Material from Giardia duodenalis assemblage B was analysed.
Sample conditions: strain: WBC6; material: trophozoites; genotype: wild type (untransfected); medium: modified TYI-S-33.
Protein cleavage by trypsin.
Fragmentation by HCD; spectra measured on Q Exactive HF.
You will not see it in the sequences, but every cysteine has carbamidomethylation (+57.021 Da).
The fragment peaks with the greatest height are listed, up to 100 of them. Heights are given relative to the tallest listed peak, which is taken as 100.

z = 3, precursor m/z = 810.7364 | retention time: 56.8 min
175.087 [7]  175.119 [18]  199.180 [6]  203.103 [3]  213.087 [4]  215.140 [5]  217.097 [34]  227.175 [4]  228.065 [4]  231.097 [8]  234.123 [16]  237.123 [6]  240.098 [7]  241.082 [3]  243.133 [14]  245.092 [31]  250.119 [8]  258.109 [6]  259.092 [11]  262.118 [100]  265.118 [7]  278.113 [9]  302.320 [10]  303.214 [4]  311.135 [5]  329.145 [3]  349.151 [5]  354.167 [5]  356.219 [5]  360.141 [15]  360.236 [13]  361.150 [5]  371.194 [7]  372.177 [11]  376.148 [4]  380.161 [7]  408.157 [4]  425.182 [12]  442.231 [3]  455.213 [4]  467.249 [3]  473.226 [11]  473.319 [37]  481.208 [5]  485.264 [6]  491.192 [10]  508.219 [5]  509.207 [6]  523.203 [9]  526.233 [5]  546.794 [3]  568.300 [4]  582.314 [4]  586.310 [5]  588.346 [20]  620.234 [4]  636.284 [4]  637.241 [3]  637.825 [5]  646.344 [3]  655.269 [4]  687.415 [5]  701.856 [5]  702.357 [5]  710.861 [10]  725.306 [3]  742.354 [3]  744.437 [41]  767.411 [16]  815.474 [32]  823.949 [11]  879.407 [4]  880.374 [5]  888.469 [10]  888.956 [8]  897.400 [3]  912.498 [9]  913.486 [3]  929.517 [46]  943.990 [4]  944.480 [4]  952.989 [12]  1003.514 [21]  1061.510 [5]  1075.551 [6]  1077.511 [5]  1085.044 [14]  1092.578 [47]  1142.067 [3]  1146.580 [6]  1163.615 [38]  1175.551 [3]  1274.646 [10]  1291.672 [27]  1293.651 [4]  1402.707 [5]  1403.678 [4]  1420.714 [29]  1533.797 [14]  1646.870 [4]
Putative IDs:
  FNYTEELLEQAYNAGVDLGKR | 0.99
Formula: C108H164N28O36
Monoisotopic mass: 2429.1863 Da
Mass error: +0.4 ppm
Cleavages seen: 20 of 20
Observed mass: 2429.187 Da
Order not shown by the fragments: none
Peak annotations: 262.118 = b2, 1092.578 = y10, 929.517 = y9, 744.437 = y7, 1163.615 = y11, 473.319 = y4, 815.474 = y8, 245.092 = b2-NH3, 1420.714 = y13, 1291.672 = y12, 1003.514 = y18++, 588.346 = y5, 175.119 = y1, 767.411 = y14++, 234.123 = a2, 360.141 = internal TEE, 1085.044 = y19++, 243.133 = internal EL, 1533.797 = y14, 360.236 = y3, 425.182 = b3, 952.989 = y17++, 372.177 = internal EEL, 259.092 = internal EE, 473.226 = internal TEEL, 823.949 = y15++, 1274.646 = y12-NH3, 710.861 = y13++, 888.469 = y16++, 278.113 = internal NY, 523.203 = internal YTEE, 912.498 = y9-NH3, 231.097 = internal TE, 250.119 = internal NY-CO, 240.098 = internal EQ-H2O, 371.194 = internal LEQ, 265.118 = internal YT, 258.109 = internal EQ, 509.207 = b4-NH3, 237.123 = internal YT-CO, 199.180 = internal LL-CO, 1075.551 = y10-NH3, 485.264 = internal EELL, 356.219 = internal ELL, 637.825 = y12-NH3++, 702.357 = y13-H2O++ M+1, 1402.707 = y13-H2O, 701.856 = y13-H2O++, 880.374 = b7-NH3, 687.415 = y6, 215.140 = internal EL-CO, 508.219 = b4-H2O, 526.233 = b4, 311.135 = internal EQA-H2O, 349.151 = internal AYN, 354.167 = internal EEL-H2O, 944.480 = y17-NH3++, 582.314 = y11++, 655.269 = b5, 408.157 = b3-NH3, 213.087 = internal TE-H2O, 227.175 = internal LL, 943.990 = y17-H2O++, 303.214 = y2, 546.794 = y10++, 241.082 = internal EE-H2O, 897.400 = b7, 646.344 = y12++, 203.103 = internal TE-CO, 442.231 = internal LEQA, 1142.067 = y20++, 329.145 = internal EQA